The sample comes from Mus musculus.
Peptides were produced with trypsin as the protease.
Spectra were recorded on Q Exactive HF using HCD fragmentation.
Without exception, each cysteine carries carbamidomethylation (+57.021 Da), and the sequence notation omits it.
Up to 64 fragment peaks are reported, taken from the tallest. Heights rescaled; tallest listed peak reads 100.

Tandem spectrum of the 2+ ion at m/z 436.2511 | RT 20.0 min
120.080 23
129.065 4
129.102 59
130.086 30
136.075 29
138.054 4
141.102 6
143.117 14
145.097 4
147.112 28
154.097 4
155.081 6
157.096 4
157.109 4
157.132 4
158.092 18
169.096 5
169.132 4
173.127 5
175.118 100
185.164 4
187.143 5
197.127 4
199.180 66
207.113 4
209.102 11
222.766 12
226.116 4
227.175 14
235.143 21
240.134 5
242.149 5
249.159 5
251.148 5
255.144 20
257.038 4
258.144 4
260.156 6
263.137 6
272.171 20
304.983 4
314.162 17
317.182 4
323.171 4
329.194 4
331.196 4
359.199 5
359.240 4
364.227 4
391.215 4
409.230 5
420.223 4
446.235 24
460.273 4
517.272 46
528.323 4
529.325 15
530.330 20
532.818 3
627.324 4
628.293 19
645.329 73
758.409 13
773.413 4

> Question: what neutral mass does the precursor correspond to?
Take the m/z, subtract 1.00728, multiply what remains by 2, and you get 870.488 Da.

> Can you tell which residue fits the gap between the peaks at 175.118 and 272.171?
For a gap of 97.053, the match is proline (P), with residue mass 97.053.

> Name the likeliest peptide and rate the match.
LLQASSPR
Estimated probability: 0.99

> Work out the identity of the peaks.
| m/z | ion |
|---|---|
| 175.118 | y1 |
| 272.171 | y2 |
| 359.199 | y3 |
| 446.235 | y4 |
| 517.272 | y5 |
| 645.329 | y6 |
| 323.171 | y6++ |
| 758.409 | y7 |
| 227.175 | b2 |
| 157.109 | y1-H2O |
| 158.092 | y1-NH3 |
| 255.144 | y2-NH3 |
| 627.324 | y6-H2O |
| 314.162 | y6-H2O++ |
| 199.180 | a2 |
| 242.149 | int(LQ) |